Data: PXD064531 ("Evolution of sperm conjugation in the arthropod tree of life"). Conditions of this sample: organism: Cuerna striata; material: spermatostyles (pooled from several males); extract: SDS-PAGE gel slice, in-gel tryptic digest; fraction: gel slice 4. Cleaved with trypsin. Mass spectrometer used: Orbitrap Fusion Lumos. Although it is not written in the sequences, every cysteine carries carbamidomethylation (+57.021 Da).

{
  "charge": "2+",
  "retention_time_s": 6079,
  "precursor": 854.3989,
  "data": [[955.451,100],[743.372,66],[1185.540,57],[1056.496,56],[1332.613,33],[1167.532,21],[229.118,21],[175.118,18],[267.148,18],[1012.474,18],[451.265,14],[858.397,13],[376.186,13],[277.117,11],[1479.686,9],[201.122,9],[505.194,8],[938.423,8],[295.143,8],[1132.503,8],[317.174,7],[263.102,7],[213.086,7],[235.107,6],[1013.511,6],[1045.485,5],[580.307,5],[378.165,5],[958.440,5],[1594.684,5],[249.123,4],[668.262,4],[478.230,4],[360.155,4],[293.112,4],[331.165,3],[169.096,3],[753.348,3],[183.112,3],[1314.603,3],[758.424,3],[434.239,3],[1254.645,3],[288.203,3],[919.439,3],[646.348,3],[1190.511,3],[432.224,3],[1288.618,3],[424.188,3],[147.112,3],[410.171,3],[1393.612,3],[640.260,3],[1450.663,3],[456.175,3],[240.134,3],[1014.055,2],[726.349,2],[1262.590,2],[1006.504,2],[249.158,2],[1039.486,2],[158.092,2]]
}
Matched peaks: 175.12 = y1 +R; 288.20 = y2 +L; 451.27 = y3 +Y; 580.31 = y4 +E; 743.37 = y5 +Y; 858.40 = y6 +D; 955.45 = y7 +P; 478.23 = y7^2+; 1056.50 = y8 +T; 1185.54 = y9 +E; 1332.61 = y10 +F; 1479.69 = y11 +F; 229.12 = b2 +LD; 376.19 = b3 +F; 753.35 = b6 +FET; 158.09 = y1-17; 434.24 = y3-17; 726.35 = y5-17; 938.42 = y7-17; 1167.53 = y9-18; 1314.60 = y10-18; 201.12 = a2; 213.09 = internal-PD; 235.11 = internal-DF-28; 249.12 = internal-FE-28; 263.10 = internal-DF; 267.15 = internal-FF-28; 277.12 = internal-FE; 293.11 = internal-YE; 295.14 = internal-FF; 360.16 = internal-FET-18; 378.17 = internal-FET; 410.17 = internal-DFF; 424.19 = internal-FFE; 456.18 = internal-YEY; 505.19 = internal-PDYE
Call: LDFFETPDYEYLR
Reliability: 0.99
Calculated mass: 1706.7828 Da
Mass error: +0.3 ppm
Explained intensity: 83%
Bond coverage: 11 of 12
Neutral mass: 1706.783 Da
Order taken from the database: L1-D2